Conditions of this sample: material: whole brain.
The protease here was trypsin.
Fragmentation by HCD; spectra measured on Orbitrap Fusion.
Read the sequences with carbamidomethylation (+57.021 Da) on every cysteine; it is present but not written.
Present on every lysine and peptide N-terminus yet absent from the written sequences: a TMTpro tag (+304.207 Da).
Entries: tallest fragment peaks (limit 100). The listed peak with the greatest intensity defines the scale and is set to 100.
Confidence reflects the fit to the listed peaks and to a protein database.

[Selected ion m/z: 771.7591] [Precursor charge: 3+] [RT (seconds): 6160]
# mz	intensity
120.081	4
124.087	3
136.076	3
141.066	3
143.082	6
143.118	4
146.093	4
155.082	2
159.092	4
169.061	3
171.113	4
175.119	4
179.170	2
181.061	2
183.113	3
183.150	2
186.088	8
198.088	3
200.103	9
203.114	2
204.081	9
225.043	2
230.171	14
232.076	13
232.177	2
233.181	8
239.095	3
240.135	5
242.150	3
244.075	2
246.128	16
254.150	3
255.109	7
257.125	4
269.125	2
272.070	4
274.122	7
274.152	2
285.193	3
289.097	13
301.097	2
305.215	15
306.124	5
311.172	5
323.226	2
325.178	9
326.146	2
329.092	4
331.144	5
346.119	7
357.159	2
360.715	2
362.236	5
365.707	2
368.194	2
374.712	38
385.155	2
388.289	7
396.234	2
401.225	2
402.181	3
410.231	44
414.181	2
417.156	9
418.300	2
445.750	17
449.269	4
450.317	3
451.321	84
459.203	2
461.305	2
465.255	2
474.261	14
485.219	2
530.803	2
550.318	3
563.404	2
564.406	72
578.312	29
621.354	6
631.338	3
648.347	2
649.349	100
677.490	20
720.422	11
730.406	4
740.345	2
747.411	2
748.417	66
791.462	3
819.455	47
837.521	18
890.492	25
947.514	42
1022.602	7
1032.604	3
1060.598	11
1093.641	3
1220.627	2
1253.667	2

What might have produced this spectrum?
GSEAVAAGLCAGQCILK
Confidence: 99%

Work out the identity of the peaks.
143.082	int. AA
143.118	int. AV-CO
171.113	int. AV
186.088	int. GQ
200.103	int. AAG
204.081	int. CA-CO
232.076	int. CA
242.150	int. AVA
246.128	int. LC-CO
257.125	int. AGQ
274.122	int. LC
289.097	int. QC
305.215	whole tag
331.144	int. GLC
346.119	int. GQC
362.236	b1
402.181	int. QCI
417.156	int. CAGQ
449.269	b2
451.321	y1
459.203	int. GQCI
550.318	a3
564.406	y2
578.312	b3
621.354	a4
631.338	b4-H2O
649.349	b4
677.490	y3
720.422	a5
730.406	b5-H2O
748.417	b5
791.462	a6
819.455	b6
837.521	y4
890.492	b7
947.514	b8
1022.602	y6
1032.604	a9
1060.598	b9
1093.641	y7
1220.627	b10
1253.667	y8

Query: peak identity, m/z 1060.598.
mz=1060.598; ion=b9; description=the first 9 residues (GSEAVAAGL), charge 1+

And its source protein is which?
Phosphatidylinositol 3,4,5-trisphosphate-dependent Rac exchanger 1 protein (Prex1, A0A8I6GLR6), residues 732 to 748; number of other genes with the same peptide: 1.